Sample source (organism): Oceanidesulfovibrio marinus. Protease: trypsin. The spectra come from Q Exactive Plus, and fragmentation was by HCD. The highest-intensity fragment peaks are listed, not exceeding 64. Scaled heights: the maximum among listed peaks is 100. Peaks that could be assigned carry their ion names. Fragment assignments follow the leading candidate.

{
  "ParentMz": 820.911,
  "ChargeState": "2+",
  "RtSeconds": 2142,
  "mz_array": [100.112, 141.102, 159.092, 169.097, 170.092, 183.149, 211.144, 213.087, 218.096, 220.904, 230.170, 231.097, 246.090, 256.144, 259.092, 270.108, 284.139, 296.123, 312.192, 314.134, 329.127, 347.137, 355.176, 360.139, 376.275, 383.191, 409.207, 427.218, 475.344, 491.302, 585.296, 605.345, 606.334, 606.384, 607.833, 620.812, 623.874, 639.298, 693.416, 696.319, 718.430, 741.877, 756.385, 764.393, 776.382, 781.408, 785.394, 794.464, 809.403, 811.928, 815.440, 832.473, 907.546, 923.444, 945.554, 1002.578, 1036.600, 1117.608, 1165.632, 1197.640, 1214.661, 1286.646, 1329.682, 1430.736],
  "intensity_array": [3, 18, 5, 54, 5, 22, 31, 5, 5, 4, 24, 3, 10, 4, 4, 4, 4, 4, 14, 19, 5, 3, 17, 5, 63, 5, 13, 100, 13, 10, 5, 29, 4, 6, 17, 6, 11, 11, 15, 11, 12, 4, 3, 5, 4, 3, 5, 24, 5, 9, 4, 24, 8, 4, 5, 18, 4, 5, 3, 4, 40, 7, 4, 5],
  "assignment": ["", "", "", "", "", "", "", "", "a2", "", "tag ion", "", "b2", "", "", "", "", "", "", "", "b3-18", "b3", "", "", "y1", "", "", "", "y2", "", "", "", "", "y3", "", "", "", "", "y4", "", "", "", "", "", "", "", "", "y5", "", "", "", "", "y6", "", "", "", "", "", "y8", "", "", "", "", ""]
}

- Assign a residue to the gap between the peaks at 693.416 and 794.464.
  Measured gap 101.048 versus residue mass 101.048: a match to threonine (T).

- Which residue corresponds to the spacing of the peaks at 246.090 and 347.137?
  The residue matching the gap of 101.047 is threonine (T), residue mass 101.048.

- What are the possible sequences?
  NMTEEEITSMVK[TMT6plex]
Certainty: near certain

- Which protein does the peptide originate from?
  Transcriptional regulator (DQK91_08620, A0A6P1ZL39), residues 20 to 31.

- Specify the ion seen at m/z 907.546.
  Identity of m/z 907.546: y6 - the last 6 residues (ITSMVK), charge 1+.

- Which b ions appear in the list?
  b2 and b3.